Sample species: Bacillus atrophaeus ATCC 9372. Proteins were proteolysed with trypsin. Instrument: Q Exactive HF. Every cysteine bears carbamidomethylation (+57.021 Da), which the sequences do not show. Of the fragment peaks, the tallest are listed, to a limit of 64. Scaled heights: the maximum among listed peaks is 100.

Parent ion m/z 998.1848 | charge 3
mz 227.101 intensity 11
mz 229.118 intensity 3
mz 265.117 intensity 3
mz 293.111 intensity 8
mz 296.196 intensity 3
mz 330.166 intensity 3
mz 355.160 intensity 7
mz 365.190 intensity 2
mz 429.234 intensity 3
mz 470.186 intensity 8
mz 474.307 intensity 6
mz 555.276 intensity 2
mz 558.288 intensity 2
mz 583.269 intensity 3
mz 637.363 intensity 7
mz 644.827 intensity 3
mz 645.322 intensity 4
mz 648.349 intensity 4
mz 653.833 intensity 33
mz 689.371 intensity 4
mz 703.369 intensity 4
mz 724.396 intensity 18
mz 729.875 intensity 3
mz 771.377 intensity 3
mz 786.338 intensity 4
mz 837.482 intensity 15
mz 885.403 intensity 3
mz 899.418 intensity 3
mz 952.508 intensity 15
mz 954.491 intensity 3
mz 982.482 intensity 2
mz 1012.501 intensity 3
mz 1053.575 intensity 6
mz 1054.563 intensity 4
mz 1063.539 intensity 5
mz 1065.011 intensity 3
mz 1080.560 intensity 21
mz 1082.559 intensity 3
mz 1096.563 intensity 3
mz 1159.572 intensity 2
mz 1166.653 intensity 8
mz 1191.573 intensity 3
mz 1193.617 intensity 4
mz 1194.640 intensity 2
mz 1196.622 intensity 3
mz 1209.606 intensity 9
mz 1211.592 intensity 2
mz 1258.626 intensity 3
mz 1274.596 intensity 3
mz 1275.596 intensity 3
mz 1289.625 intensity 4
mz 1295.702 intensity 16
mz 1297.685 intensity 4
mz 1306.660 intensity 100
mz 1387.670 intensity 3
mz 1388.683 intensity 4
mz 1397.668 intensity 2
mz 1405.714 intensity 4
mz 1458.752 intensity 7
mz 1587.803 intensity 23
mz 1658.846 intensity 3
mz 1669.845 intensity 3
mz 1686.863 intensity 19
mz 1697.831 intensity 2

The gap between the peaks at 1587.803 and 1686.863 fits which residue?
The step is 99.060; valine (V) has residue mass 99.068 and matches it.

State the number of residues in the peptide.
It has 25 residues.

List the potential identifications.
VTLDFLINHIEYEVPEQDLSYSLVR [0.99]

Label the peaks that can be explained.
474.307  y4
637.363  y5
724.396  y6
837.482  y7
952.508  y8
1080.560  y9
1209.606  y10
1306.660  y11
653.833  y11++
1405.714  y12
703.369  y12++
1697.831  y14
429.234  b4
1053.575  b9
1166.653  b10
1295.702  b11
648.349  b11++
1458.752  b12
729.875  b12++
1587.803  b13
1686.863  b14
1063.539  y9-NH3
1289.625  y11-NH3
644.827  y11-H2O++
645.322  y11-NH3++
1388.683  y12-NH3
296.196  b3-H2O
558.288  b5-H2O
1669.845  b14-NH3
1012.501  b17-NH3++
227.101  int(PE)
229.118  int(LD)
265.117  int(EY-CO)
293.111  int(EY)
330.166  int(TLD)
355.160  int(PEQ)
365.190  int(INH)
470.186  int(PEQD)
583.269  int(PEQDL)